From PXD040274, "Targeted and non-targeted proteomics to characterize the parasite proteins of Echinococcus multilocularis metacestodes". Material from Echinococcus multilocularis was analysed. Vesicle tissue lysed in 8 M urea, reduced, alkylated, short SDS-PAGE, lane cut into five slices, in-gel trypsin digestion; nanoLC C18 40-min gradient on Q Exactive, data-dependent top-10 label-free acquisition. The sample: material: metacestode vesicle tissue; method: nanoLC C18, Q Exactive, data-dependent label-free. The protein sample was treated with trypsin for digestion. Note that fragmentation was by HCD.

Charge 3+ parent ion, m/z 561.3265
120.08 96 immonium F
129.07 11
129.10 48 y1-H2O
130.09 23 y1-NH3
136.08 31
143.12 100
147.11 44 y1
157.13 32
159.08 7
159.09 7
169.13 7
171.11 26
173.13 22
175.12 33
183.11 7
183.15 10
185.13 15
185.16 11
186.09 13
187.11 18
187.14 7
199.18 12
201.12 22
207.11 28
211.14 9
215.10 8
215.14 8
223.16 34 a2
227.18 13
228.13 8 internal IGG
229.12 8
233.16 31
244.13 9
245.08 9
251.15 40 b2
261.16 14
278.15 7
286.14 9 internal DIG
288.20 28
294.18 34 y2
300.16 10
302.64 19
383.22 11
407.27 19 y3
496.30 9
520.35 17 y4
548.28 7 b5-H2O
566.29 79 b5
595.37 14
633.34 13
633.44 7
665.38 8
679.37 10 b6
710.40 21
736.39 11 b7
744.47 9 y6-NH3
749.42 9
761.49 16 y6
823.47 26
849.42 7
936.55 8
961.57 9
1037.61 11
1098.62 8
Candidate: HISLDIGGQQILLFK [secure, 99%]
Elemental formula: C78H128N20O21; Mass error: +0.8 ppm; Protein: Dynein light chain (EmuJ_000071300, A0A087VXE7); Protein positions: 74-88; Taxon: Echinococcus multilocularis